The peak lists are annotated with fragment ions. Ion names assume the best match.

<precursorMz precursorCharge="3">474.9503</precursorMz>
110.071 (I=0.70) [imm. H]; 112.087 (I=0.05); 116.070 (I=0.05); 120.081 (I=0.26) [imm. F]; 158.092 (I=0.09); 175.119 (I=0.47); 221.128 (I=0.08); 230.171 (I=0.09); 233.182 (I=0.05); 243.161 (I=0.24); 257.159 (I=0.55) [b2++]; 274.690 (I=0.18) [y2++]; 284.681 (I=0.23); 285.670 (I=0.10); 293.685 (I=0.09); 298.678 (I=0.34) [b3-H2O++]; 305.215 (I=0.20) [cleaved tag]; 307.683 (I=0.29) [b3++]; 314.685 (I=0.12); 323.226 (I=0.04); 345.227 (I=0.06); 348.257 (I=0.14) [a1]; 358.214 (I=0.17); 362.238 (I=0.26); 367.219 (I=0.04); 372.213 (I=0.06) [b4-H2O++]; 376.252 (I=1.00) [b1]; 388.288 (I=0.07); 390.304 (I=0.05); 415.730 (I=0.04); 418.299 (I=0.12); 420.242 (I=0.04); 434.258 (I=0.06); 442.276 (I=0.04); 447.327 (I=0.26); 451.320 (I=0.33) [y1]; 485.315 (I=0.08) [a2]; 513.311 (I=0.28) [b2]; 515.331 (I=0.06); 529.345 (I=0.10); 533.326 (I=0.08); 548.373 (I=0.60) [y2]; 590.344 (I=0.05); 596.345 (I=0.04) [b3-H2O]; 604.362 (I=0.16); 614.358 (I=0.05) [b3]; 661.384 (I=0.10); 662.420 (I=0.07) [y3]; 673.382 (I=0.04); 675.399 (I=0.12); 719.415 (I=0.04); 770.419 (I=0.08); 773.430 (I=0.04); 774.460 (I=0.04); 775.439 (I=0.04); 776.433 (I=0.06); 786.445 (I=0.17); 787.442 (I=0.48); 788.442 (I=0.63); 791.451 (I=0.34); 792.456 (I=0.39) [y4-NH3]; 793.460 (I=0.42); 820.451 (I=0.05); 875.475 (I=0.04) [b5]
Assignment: (tmtpro)-AHTFNPK(tmtpro)
Conf.: fairly confident
Calculated monoisotopic mass: 1421.8276 Da | Precursor error: +1.0 ppm | Share of listed intensity explained: 48% | Bond coverage: 6 of 6 | Protein match: Cytosol aminopeptidase (LAP3, P28838) | Protein positions: 378-384 | Precursor neutral mass: 1421.829 Da | Order not shown by the fragments: none

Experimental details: Organism(s): Homo sapiens. Sample conditions: material: cells. The peptides result from digestion with trypsin. Which fragmentation method? HCD.